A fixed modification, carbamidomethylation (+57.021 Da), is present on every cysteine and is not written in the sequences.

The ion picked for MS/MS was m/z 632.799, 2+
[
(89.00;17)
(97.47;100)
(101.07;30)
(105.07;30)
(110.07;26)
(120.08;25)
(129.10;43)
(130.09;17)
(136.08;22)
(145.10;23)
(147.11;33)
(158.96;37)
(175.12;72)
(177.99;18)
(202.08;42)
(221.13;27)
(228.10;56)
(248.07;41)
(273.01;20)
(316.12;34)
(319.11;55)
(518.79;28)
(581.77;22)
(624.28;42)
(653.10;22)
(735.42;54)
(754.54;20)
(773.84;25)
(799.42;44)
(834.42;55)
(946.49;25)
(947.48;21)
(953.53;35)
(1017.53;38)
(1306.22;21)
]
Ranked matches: not identified
Neutral mass: 1263.583 Da

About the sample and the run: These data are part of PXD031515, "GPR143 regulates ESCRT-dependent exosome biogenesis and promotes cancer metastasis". Sample species: Homo sapiens. The peptides were measured on Q Exactive. Low-resolution MS/MS; allow 0.5 m/z on fragment masses.